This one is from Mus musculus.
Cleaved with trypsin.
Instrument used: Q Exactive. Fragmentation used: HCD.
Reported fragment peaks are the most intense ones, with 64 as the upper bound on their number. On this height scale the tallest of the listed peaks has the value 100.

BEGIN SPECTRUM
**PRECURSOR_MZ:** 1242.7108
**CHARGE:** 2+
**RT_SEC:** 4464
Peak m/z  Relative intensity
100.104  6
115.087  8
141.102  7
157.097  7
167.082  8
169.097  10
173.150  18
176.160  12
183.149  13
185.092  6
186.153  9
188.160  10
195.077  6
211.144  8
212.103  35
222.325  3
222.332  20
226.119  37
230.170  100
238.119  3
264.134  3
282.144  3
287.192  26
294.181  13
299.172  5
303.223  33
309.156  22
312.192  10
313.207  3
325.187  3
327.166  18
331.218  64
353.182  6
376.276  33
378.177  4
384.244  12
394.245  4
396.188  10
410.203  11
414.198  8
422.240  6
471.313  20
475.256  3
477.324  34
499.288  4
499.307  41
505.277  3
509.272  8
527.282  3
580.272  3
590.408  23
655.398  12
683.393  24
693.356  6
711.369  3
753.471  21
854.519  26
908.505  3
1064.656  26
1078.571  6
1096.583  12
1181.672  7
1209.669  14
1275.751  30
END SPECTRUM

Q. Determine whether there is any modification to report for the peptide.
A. Yes. Reportable: a TMT 6/10/11-plex tag on the N-terminus and a TMT 6/10/11-plex tag on K19.

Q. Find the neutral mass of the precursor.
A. That works out to 2483.407 Da: (m/z − 1.00728) × 2.

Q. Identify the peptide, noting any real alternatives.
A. [+229.1629]-TPAPSPQTSLPNPITYLTK[+229.1629] (99%)

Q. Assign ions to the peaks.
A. 141.102 is int PA-CO | 157.097 is int PS-CO | 167.082 is int PS-H2O | 169.097 is int PA | 183.149 is int LP-CO | 185.092 is int PS | 211.144 is int LP | 212.103 is int PN | 226.119 is int PQ | 230.170 is cleaved tag | 264.134 is int PSP-H2O | 282.144 is int PSP | 294.181 is int PIT-H2O | 303.223 is a1 | 309.156 is int PNP | 312.192 is int PIT | 325.187 is int LPN | 327.166 is int PQT | 331.218 is b1 | 353.182 is int PAPS | 376.276 is y1 | 410.203 is int PSPQ | 414.198 is int SPQT | 422.240 is int LPNP | 471.313 is a3 | 475.256 is int PITY | 477.324 is y2 | 499.307 is b3 | 527.282 is int PQTSL | 590.408 is y3 | 655.398 is a5 | 683.393 is b5 | 753.471 is y4 | 854.519 is y5 | 908.505 is b7 | 1064.656 is y7 | 1078.571 is b9-H2O | 1096.583 is b9 | 1181.672 is a10 | 1209.669 is b10 | 1275.751 is y9

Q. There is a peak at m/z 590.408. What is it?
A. m/z 590.408 is identified as y3, representing the last 3 residues (LTK), charge 1+.

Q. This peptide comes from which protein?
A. NADH dehydrogenase [ubiquinone] 1 beta subcomplex subunit 10 (Ndufb10, Q9DCS9), residues 17 to 35.

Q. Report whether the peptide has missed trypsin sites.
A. Count: 0.